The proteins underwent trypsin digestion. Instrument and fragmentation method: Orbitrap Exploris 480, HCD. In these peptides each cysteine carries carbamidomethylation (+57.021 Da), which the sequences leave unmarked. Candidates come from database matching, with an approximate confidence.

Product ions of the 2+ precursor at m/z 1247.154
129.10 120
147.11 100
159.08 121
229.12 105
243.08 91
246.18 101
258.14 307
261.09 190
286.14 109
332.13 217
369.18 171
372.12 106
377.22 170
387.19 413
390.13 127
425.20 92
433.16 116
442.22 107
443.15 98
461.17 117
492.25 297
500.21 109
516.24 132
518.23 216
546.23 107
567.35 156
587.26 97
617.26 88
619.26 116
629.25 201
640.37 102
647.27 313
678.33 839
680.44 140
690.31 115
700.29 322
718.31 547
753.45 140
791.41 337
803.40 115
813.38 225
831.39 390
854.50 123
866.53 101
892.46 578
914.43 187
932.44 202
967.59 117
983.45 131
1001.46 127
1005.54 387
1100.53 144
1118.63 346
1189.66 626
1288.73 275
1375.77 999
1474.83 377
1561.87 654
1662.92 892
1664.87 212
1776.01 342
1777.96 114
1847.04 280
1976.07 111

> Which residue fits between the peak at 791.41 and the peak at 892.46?
The distance between the peaks is 101.05, which fits the residue mass of threonine (T), 101.05.

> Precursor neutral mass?
The expression (m/z − 1.00728) × 2 evaluates to 2492.293 Da.

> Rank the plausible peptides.
TGVEMEALTSVSVALLTIWDMVK (prob. 99%)

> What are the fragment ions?
129.10 is y1-H2O+ | 147.11 is y1+ | 159.08 is b2+ | 229.12 is internal VE | 243.08 is internal EM-H2O | 246.18 is y2+ | 258.14 is b3+ | 261.09 is internal EM | 286.14 is internal GVE | 332.13 is internal MEA | 369.18 is b4-H2O+ | 372.12 is internal EME-H2O | 377.22 is y3+ | 387.19 is b4+ | 390.13 is internal EME | 433.16 is internal WDM | 461.17 is internal EMEA | 492.25 is y4+ | 500.21 is b5-H2O+ | 518.23 is b5+ | 629.25 is b6-H2O+ | 647.27 is b6+ | 678.33 is y5+ | 690.31 is a7+ | 700.29 is b7-H2O+ | 718.31 is b7+ | 791.41 is y6+ | 803.40 is a8+ | 813.38 is b8-H2O+ | 831.39 is b8+ | 892.46 is y7+ | 914.43 is b9-H2O+ | 932.44 is b9+ | 1001.46 is b10-H2O+ | 1005.54 is y8+ | 1100.53 is b11-H2O+ | 1118.63 is y9+ | 1189.66 is y10+ | 1288.73 is y11+ | 1375.77 is y12+ | 1474.83 is y13+ | 1561.87 is y14+ | 1662.92 is y15+ | 1776.01 is y16+ | 1847.04 is y17+ | 1976.07 is y18+

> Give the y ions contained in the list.
y1, y2, y3, y4, y5, y6, y7, y8, y9, y10, y11, y12, y13, y14, y15, y16, y17 and y18.

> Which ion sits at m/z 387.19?
You are looking at b4+ at m/z 387.19, which corresponds to the first 4 residues (TGVE), charge 1+.

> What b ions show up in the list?
b2, b3, b4, b5, b6, b7, b8 and b9.